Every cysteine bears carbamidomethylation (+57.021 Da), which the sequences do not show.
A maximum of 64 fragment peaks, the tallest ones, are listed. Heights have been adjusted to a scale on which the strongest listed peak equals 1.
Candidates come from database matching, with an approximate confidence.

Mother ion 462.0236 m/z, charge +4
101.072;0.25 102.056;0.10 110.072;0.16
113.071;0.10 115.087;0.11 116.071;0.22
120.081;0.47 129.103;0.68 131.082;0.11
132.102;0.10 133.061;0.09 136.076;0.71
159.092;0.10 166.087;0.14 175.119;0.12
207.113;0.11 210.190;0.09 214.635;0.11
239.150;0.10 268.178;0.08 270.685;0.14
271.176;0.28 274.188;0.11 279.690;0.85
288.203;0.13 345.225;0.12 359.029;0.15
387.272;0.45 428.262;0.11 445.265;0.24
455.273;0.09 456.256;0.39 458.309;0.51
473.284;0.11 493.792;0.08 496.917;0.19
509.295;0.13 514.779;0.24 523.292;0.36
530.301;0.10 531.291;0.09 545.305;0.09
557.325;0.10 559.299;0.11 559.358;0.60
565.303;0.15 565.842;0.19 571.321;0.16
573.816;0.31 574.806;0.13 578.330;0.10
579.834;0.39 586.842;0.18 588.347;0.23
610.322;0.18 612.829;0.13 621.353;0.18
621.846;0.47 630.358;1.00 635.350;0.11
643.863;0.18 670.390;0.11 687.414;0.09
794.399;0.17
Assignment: KRSTISSREIQTAVRL
Probability: 0.99
Lower-ranked matches: none in contention
Mods: none | Chemical formula: C77H141N27O25 | Calculated monoisotopic mass: 1844.0592 Da | Bonds covered: 10 of 15 | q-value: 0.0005 | Termini: one end was not made by the enzyme
What each peak is: 630.358 y11++; 559.358 y5; 458.309 y4; 621.846 y11-NH3++; 387.272 y3; 579.834 b10++; 456.256 b4-NH3; 523.292 b9++; 271.176 y2-NH3; 101.072 imm Q; 514.779 b9-NH3++; 643.863 b11++; 621.353 y11-H2O++; 586.842 y10++; 571.321 b10-NH3++; 288.203 y2; 635.350 b11-NH3++; 428.262 internal-TAVR; 473.284 b4; 670.390 y6-NH3; 102.056 imm E; 132.102 y1; 578.330 y10-NH3++; 455.273 b4-H2O; 687.414 y6; 268.178 b2-NH3

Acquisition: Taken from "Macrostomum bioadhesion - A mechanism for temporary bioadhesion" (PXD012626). organism=Macrostomum lignano. Experimental condition: strain: DV1; material: tail tissue; extract: deglycosylated. Enzyme used for proteolysis: Lys-N. Instrument and fragmentation method: Q Exactive, HCD.